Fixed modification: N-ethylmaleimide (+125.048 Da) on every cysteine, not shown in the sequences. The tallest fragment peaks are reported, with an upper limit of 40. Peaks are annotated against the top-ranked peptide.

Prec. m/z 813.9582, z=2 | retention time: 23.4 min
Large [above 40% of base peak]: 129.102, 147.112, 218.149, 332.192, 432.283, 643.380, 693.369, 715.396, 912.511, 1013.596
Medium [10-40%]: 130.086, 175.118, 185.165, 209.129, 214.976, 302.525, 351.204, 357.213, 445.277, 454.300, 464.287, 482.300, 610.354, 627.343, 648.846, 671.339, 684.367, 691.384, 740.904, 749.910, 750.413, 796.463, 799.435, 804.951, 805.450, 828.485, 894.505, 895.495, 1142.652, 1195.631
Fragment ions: y1 +K = 147.112 | y2 +A = 218.149 | y4 +TL = 432.283 | y7 +PAD = 715.396 | y8 +I = 828.485 | y10 +GK = 1013.596 | y11 +E = 1142.652 | y13^2+ +DQ = 693.369 | y14^2+ +I = 749.910 | b3 +KID = 357.213 | b6 +QEG = 671.339 | b7 +K = 799.435 | b8 +I = 912.511 | b11 +PAD = 1195.631 | b12^2+ +T = 648.846 | b14^2+ +LA = 740.904 | y1-H2O = 129.102 | y1-NH3 = 130.086 | y12-NH3^2+ = 627.343 | y13-H2O^2+ = 684.367 | b8-H2O = 894.505 | b8-NH3 = 895.495 | precursor-H2O^2+ = 804.951 | precursor-NH3^2+ = 805.450 | y14^2+ 13C = 750.413
Candidate: KIDQEGKIPADTLAK
Est. probability: 99%
Competing matches: nothing close
Molecular formula: C71H123N19O24
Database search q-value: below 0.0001
Protein match: Complex I assembly factor ACAD9, mitochondrial (Acad9, B1WC61)
Position in protein: 90-104
Species: Rattus norvegicus
Measured neutral mass: 1625.902 Da
Stretches of unproven order: P9-D11

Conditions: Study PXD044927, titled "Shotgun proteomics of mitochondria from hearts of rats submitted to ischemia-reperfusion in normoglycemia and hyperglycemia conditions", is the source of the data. Species of origin: Rattus norvegicus. Study of how hyperglycemia affects heart sensitivity to ischemia-reperfusion. Isolated rat hearts were perfused ex vivo with normoglycemic or hyperglycemic Krebs-Henseleit buffer and submitted to ischemia-reperfusion, and cardiac mitochondria were analysed by label-free shotgun proteomics. Sample conditions: material: cardiac mitochondria; treatment: ex vivo ischemia-reperfusion; medium: hyperglycemic Krebs-Henseleit buffer. The digestion used trypsin. The measurements were made on Q Exactive HF.